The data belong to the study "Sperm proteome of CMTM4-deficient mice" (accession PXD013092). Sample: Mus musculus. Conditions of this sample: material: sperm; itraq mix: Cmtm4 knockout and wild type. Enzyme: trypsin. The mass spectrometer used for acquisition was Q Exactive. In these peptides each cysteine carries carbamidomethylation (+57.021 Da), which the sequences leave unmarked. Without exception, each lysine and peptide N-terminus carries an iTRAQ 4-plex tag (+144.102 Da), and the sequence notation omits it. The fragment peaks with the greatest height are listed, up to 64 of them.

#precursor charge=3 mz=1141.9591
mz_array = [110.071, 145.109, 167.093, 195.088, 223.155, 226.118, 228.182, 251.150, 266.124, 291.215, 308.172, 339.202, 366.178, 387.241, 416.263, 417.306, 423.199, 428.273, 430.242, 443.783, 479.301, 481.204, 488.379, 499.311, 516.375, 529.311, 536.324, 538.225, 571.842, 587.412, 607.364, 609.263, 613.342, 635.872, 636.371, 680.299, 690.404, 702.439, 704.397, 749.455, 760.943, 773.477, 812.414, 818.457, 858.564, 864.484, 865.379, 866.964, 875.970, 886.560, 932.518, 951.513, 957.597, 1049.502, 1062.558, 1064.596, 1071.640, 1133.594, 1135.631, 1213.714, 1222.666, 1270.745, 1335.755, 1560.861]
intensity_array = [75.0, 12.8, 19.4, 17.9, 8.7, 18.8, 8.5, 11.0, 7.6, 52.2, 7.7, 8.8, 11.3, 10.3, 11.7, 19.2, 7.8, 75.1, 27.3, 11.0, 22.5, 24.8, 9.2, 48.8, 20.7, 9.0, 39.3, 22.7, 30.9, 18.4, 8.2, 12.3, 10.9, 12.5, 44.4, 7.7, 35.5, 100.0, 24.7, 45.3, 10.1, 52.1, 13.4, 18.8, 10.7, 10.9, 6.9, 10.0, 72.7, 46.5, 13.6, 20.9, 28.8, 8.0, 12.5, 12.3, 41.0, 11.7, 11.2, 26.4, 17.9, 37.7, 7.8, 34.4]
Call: KVADALANAAGHLDDLPGALSALSDLHAHK - 0.99
Modifications: only the fixed ones
Calculated monoisotopic mass: 3422.8636 Da
Error: -2.4 ppm
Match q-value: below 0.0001
Observed mass: 3422.855 Da
Ions assigned:
m/z 110.071: H immonium
m/z 145.109: tag ion
m/z 167.093: int. GH-CO
m/z 195.088: int. GH
m/z 223.155: int. HL-CO
m/z 226.118: int. PGA
m/z 251.150: int. HL
m/z 266.124: int. AGH
m/z 291.215: y1
m/z 308.172: int. GHL
m/z 339.202: int. LPGA
m/z 366.178: int. HLD
m/z 387.241: b5^2
m/z 417.306: b1
m/z 423.199: int. GHLD
m/z 428.273: y2
m/z 443.783: b6^2
m/z 479.301: b7^2
m/z 481.204: int. HLDD
m/z 488.379: a2
m/z 499.311: y3
m/z 516.375: b2
m/z 536.324: b8^2
m/z 571.842: b9^2
m/z 587.412: b3
m/z 607.364: b10^2
m/z 635.872: b11^2
m/z 636.371: y4
m/z 702.439: b4
m/z 704.397: b12^2
m/z 749.455: y5
m/z 760.943: b13^2
m/z 773.477: b5
m/z 818.457: b14^2
m/z 858.564: a6
m/z 864.484: y6
m/z 866.964: b15-H2O^2
m/z 875.970: b15^2
m/z 886.560: b6
m/z 932.518: b16^2
m/z 951.513: y7
m/z 957.597: b7
m/z 1064.596: y8
m/z 1071.640: b8
m/z 1135.631: y9
m/z 1213.714: b10
m/z 1222.666: y10
m/z 1270.745: b11
m/z 1335.755: y11
m/z 1560.861: y14